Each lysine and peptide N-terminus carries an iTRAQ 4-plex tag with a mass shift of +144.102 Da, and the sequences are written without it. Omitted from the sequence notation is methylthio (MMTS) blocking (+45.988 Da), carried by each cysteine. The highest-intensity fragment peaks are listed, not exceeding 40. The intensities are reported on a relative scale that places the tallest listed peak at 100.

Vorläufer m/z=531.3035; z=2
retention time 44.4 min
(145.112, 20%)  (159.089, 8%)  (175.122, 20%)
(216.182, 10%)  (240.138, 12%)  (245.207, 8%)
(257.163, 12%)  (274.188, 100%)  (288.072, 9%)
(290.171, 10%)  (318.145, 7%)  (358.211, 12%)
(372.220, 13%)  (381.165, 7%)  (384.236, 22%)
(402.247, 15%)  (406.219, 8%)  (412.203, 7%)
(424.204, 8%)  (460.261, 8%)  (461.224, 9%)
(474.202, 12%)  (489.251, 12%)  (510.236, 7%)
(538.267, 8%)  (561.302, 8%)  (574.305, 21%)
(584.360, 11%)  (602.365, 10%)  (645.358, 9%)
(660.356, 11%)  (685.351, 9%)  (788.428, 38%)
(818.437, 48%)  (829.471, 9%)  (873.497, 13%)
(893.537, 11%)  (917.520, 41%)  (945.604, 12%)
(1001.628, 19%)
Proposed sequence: VGTVTADVR
Confidence: 99%
Modifications: only the fixed ones
Chemical formula: C42[13C]3H80N13[15N]O15
Calculated monoisotopic mass: 1060.5999 Da
Explained intensity: 46%
Backbone bonds with an ion: 6 of 8
Protein: Large ribosomal subunit protein uL1 (rplA, B5ELW9)
Order not fixed by the main ion series: G2-T3, A6-D7
Peak identities:
274.188	y2+
818.437	y8+
788.428	b7+
384.236	b3-H2O+
175.122	y1+
402.247	b3+
257.163	y2-NH3+
584.360	b5-H2O+
216.182	a1+
602.365	b5+
561.302	y5+

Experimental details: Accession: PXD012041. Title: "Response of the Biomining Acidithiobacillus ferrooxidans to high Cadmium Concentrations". In terms of species, the sample is from Acidithiobacillus ferrooxidans ATCC 53993. Cells washed, sonicated; proteins precipitated, reduced (TCEP), alkylated (MMTS), trypsin-digested, iTRAQ 4-plex labelled (114 control, 115 adapted 100 mM CdSO4, 116 75 mM CdSO4 shock), pooled; nanoLC C18 250 min gradient, TripleTOF 5600 IDA. The proteins were cleaved with trypsin. Analysis was carried out on TripleTOF 5600.